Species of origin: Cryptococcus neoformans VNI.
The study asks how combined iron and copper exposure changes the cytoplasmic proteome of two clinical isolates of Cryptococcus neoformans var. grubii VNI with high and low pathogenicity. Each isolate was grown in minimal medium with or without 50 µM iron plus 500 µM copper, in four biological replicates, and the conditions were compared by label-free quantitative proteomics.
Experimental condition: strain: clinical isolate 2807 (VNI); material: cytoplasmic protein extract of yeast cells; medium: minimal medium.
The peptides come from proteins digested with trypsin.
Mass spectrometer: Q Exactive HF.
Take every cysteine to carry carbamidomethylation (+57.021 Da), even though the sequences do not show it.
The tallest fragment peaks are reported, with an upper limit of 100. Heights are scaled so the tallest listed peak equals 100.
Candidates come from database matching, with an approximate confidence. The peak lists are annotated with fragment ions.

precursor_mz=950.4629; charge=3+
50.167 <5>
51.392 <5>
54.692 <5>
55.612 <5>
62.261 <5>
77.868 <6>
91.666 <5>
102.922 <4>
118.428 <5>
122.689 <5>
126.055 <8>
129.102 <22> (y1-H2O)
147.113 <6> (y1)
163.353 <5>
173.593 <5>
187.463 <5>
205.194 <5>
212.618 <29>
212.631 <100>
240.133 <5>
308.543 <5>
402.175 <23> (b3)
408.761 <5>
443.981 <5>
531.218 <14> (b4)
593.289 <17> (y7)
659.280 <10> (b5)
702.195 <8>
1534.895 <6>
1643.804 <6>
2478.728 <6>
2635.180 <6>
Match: YTHEQIGGDEEKPLYLVFHGGSGSTK, low, 60%
Precursor neutral mass: 2848.367 Da